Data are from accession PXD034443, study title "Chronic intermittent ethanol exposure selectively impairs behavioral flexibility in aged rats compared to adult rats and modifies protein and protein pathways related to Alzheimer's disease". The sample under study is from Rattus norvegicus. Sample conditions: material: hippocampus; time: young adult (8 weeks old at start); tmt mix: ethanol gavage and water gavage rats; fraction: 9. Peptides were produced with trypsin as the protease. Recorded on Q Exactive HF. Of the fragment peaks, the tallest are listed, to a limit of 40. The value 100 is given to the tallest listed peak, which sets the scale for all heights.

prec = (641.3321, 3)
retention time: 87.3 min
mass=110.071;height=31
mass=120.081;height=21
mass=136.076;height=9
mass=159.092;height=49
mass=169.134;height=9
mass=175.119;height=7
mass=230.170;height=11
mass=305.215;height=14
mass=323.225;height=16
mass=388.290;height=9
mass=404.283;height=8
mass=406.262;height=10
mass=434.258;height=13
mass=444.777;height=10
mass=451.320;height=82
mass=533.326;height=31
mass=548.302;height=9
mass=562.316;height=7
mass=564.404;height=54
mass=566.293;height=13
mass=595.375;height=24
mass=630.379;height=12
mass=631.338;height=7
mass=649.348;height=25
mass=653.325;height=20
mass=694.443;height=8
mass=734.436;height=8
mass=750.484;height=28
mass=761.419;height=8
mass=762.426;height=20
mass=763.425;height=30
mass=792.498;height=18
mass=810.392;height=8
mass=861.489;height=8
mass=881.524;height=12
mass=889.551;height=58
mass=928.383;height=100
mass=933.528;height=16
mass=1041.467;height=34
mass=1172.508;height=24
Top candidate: (+304.21)-TC(+57.02)SC(+57.02)DIMWLK(+304.21) [99%]
Modified residues: a TMTpro tag on the N-terminus, carbamidomethylation on C2, carbamidomethylation on C4 and a TMTpro tag on K10 | Calculated monoisotopic mass: 1920.9757 Da | Bonds covered: 8 of 9 | Measured neutral mass: 1920.974 Da | Specificity: one end was not made by the enzyme
Annotated peaks:
mass=110.071;height=31 ?
mass=120.081;height=21 ?
mass=136.076;height=9 ?
mass=159.092;height=49 W immonium
mass=169.134;height=9 ?
mass=175.119;height=7 ?
mass=230.170;height=11 ?
mass=305.215;height=14 intact tag
mass=323.225;height=16 ?
mass=388.290;height=9 ?
mass=404.283;height=8 ?
mass=406.262;height=10 b1
mass=434.258;height=13 ?
mass=444.777;height=10 ?
mass=451.320;height=82 y1
mass=533.326;height=31 ?
mass=548.302;height=9 ?
mass=562.316;height=7 ?
mass=564.404;height=54 y2
mass=566.293;height=13 b2
mass=595.375;height=24 ?
mass=630.379;height=12 ?
mass=631.338;height=7 ?
mass=649.348;height=25 ?
mass=653.325;height=20 b3
mass=694.443;height=8 ?
mass=734.436;height=8 ?
mass=750.484;height=28 y3
mass=761.419;height=8 ?
mass=762.426;height=20 ?
mass=763.425;height=30 ?
mass=792.498;height=18 ?
mass=810.392;height=8 ?
mass=861.489;height=8 ?
mass=881.524;height=12 y4
mass=889.551;height=58 ?
mass=928.383;height=100 b5
mass=933.528;height=16 ?
mass=1041.467;height=34 b6
mass=1172.508;height=24 b7